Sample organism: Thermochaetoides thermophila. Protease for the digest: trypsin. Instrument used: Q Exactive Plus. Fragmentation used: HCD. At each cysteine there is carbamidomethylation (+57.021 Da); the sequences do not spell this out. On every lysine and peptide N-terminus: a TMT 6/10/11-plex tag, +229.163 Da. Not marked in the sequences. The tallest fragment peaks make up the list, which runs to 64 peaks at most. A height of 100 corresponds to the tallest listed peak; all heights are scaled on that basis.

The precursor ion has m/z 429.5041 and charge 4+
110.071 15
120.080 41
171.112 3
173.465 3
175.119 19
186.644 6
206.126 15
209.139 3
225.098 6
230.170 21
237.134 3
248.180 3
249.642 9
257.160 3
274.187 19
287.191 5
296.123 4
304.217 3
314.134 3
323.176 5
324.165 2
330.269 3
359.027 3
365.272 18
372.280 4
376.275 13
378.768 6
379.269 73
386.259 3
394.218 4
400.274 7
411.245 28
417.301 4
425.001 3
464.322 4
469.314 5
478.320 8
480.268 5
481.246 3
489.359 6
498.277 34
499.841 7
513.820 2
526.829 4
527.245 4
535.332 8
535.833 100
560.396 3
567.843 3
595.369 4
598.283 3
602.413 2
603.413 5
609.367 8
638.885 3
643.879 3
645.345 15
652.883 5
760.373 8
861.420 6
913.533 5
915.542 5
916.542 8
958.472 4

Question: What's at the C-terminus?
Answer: That is arginine (R).

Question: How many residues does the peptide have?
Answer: 11 residues in total.

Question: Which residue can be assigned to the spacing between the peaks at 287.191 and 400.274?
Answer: Observed difference: 113.083. Matching residue: leucine or isoleucine (L/I). Residue mass: 113.084.

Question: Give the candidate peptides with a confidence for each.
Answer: GIKPTDFSHVR
Match confidence: 99%
Not ruled out: none close

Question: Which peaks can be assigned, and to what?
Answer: [(110.07, "imm(H)"), (120.08, "imm(F)"), (175.12, "y1"), (206.13, "y3²⁺"), (209.14, "internal HV-CO"), (225.10, "internal SH"), (230.17, "tag ion"), (237.13, "internal HV"), (249.64, "y4²⁺"), (257.16, "y2-NH3"), (274.19, "y2"), (287.19, "b1"), (296.12, "internal PTD-H2O"), (314.13, "internal PTD"), (323.18, "y5²⁺"), (324.17, "internal SHV"), (372.28, "a2"), (379.27, "b3²⁺"), (394.22, "y3-NH3"), (400.27, "b2"), (411.25, "y3"), (425.00, "precursor-H2O⁴⁺"), (469.31, "b5-H2O²⁺"), (478.32, "b5²⁺"), (480.27, "y4-H2O"), (481.25, "y4-NH3"), (498.28, "y4"), (526.83, "b6-H2O²⁺"), (535.83, "b6²⁺"), (609.37, "b7²⁺"), (643.88, "b8-H2O²⁺"), (645.35, "y5"), (652.88, "b8²⁺"), (760.37, "y6"), (861.42, "y7"), (958.47, "y8")]

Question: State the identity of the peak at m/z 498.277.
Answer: m/z 498.277 represents y4, namely the last 4 residues (SHVR), charge 1+.

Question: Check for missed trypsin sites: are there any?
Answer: No missed cleavages.